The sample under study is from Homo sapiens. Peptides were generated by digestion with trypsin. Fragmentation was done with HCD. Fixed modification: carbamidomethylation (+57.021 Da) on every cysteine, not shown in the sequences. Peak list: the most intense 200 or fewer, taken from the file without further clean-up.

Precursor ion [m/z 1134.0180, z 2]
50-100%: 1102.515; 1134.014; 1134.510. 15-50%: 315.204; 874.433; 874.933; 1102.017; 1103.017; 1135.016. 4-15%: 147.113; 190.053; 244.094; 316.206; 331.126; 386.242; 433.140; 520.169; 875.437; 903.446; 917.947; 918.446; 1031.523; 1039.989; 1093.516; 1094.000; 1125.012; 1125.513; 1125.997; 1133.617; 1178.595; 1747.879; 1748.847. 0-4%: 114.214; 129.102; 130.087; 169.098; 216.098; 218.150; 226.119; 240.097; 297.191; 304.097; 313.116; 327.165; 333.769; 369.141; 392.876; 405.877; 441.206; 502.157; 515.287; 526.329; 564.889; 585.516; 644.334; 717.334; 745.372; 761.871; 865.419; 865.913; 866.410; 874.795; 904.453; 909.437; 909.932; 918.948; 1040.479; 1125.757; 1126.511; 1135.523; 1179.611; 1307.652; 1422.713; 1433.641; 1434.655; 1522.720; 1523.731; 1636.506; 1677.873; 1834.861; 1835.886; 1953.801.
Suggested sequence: (+42.01)-M(+15.99)NESPQTNEFKGTTEEAPAK
Confidence in the match: 99%
Chemical formula: C94H147N25O38S | Precursor mass error: +6.8 ppm | Bonds covered: 16 of 19 | Protein match: Phosphatidylinositol 3,4,5-trisphosphate 3-phosphatase TPTE2 (TPTE2, Q6XPS3) | Residues: 1-20 | Taxon: Homo sapiens | Neutral mass: 2266.021 Da
Peaks accounted for: 129.102 = y1-H2O | 130.087 = y1-NH3 | 147.113 = y1 | 169.098 = AP internal | 190.053 = b1 | 216.098 = TN internal | 218.150 = y2 | 226.119 = PQ internal | 240.097 = b2-CH4SO | 244.094 = NE internal | 297.191 = y3-H2O | 304.097 = b2 | 313.116 = NES-H2O internal | 315.204 = y3 | 316.206 = y3 isotope | 327.165 = PQT internal | 331.126 = NES internal | 369.141 = b3-CH4SO | 386.242 = y4 | 433.140 = b3 | 502.157 = b4-H2O | 515.287 = y5 | 520.169 = b4 | 644.334 = y6 | 745.372 = y7 | 761.871 = y14++ | 865.419 = y16-H2O++ | 865.913 = y16-H2O++ isotope | 866.410 = y16-H2O++ 2nd isotope | 874.433 = y16++ | 874.933 = y16++ isotope | 875.437 = y16++ 2nd isotope | 903.446 = y9 | 904.453 = y9 isotope | 909.437 = y17-NH3++ | 909.932 = y17-NH3++ isotope | 917.947 = y17++ | 918.446 = y17++ isotope | 918.948 = y17++ 2nd isotope | 1031.523 = y10 | 1102.017 = prec-CH4SO++ | 1102.515 = prec-CH4SO++ isotope | 1103.017 = prec-CH4SO++ 2nd isotope | 1125.012 = prec-H2O++ | 1125.513 = prec-NH3++ | 1134.014 = prec++ | 1134.510 = prec++ isotope | 1135.016 = prec++ 2nd isotope | 1135.523 = prec++ 3rd isotope | 1178.595 = y11 | 1307.652 = y12 | 1522.720 = y14 | 1523.731 = y14 isotope | 1747.879 = y16 | 1834.861 = y17